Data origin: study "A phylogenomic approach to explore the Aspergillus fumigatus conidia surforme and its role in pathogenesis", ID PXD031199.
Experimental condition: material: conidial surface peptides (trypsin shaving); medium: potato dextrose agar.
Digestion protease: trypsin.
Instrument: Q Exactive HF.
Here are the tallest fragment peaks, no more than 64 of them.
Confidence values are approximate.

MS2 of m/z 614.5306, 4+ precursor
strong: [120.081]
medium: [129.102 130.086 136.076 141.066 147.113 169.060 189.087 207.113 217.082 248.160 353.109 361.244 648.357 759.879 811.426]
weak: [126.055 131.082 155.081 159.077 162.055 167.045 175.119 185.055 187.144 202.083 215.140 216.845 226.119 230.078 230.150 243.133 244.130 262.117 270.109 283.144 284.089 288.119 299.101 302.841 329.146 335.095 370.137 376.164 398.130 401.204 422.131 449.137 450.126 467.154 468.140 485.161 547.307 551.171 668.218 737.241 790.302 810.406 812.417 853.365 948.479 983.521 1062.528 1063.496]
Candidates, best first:
#1 EGDNSEASFGGVDKNHYTGELTK, 0.90
Modified residues: none
Molecular formula: C103H155N29O41
Error: -0.1 ppm
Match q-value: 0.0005
Labelled peaks: 147.113 = y1; 248.160 = y2; 361.244 = y3; 547.307 = y5; 648.357 = y6; 811.426 = y7; 948.479 = y8; 1062.528 = y9; 759.879 = y14++; 129.102 = y1-H2O; 130.086 = y1-NH3; 230.150 = y2-H2O; 169.060 = b2-H2O; 284.089 = b3-H2O; 398.130 = b4-H2O; 485.161 = b5-H2O; 159.077 = a2; 187.144 = int(LT-CO); 189.087 = int(SE-CO); 202.083 = int(NS); 215.140 = int(LT); 217.082 = int(SE); 230.078 = int(DN); 243.133 = int(EL); 244.130 = int(DK); 262.117 = int(FGG); 270.109 = int(SEA-H2O); 288.119 = int(SEA); 329.146 = int(GGVD); 401.204 = int(TGEL); 120.081 = imm F; 136.076 = imm Y